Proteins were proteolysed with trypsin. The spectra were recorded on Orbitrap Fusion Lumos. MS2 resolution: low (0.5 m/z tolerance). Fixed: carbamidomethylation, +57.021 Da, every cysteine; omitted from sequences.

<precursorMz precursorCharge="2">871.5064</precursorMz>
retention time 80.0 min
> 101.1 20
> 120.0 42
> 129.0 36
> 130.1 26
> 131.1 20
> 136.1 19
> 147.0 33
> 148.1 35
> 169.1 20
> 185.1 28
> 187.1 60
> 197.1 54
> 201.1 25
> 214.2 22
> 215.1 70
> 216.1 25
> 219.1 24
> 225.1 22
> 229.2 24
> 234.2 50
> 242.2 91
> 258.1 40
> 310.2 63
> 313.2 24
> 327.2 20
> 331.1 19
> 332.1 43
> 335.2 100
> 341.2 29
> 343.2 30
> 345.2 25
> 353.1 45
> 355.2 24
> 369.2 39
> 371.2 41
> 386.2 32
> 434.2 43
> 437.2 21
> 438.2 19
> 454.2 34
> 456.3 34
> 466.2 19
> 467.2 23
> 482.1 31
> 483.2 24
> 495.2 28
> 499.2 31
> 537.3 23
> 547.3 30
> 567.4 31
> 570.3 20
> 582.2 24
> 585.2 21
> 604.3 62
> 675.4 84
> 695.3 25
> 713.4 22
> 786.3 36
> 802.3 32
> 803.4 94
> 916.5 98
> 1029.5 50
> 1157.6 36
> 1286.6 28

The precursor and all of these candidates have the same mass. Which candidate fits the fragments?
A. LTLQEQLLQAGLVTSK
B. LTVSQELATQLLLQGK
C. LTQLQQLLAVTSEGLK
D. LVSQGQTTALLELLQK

Answer: A

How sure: near certain
Peak identities:
| m/z | ion |
|---|---|
| 129.0 | y1-H2O |
| 147.0 | y1 |
| 187.1 | a2 |
| 197.1 | b2-H2O |
| 215.1 | b2 |
| 234.2 | y2 |
| 310.2 | b3-H2O |
| 335.2 | y3 |
| 434.2 | y4 |
| 456.3 | b4 |
| 547.3 | y5 |
| 567.4 | b5-H2O |
| 570.3 | y11-H2O²⁺ |
| 585.2 | b5 |
| 604.3 | y6 |
| 675.4 | y7 |
| 695.3 | b6-H2O |
| 713.4 | b6 |
| 803.4 | y8 |
| 916.5 | y9 |
| 1029.5 | y10 |
| 1157.6 | y11 |
| 1286.6 | y12 |